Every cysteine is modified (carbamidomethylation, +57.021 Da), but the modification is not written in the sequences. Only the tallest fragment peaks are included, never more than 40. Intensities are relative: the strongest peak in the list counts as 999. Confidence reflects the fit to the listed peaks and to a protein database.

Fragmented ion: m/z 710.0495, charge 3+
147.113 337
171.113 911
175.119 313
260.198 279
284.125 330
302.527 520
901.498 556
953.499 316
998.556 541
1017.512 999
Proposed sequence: AVDSLM(ox)RLDLPADVNIEIK
Certainty: high
Other possibilities: -
Matched intensity: 77% | Bonds covered: 6 of 18 | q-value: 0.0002 | Precursor neutral mass: 2127.127 Da
Peak labels: b9 (1017.512), b2 (171.113), y8 (901.498), y9 (998.556), y1 (147.113), PAD internal (284.125), y2 (260.198)

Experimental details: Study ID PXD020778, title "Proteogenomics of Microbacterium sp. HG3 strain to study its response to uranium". The sample material stems from Microbacterium sp. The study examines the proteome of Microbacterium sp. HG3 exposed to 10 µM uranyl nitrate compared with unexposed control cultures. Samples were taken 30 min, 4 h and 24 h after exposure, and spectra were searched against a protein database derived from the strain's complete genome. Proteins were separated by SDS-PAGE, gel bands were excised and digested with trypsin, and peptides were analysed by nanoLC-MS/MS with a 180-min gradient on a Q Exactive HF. The sample: strain: HG3. Digest: trypsin. These spectra were measured on Q Exactive HF.